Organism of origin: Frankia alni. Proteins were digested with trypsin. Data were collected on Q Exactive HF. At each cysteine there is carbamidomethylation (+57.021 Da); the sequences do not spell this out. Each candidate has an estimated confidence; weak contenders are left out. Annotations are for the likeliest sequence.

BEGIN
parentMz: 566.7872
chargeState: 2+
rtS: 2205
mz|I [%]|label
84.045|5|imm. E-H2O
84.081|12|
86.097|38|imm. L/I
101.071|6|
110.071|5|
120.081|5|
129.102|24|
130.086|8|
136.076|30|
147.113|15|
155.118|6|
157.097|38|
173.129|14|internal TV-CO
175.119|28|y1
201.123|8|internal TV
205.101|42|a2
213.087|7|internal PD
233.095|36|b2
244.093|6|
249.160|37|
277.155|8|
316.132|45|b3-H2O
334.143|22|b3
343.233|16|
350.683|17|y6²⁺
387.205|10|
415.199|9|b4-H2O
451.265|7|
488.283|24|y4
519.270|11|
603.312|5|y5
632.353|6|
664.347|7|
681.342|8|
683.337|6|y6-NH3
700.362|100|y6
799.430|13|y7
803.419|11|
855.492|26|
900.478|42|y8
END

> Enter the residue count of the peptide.
The peptide has 10 residues.

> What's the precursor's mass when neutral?
1131.560 Da. Working: subtract the proton mass 1.00728 from the m/z, then multiply by 2.

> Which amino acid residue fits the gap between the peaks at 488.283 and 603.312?
With a residue mass of 115.027, aspartate (D) matches the gap of 115.029.

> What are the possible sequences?
TMTVPDAIER
Posterior probability: 99%

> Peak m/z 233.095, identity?
The ion observed at m/z 233.095 is b2. It represents the first 2 residues (TM), charge 1+.

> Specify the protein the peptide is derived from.
Geranylgeranyl pyrophosphate synthetase (GGPP synthetase) (GGPPSASE) (Geranylgeranyl diphosphate synthase) (fppS, Q0RQT4), residues 2 to 11.

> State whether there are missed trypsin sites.
No missed sites.

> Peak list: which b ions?
b2 and b3.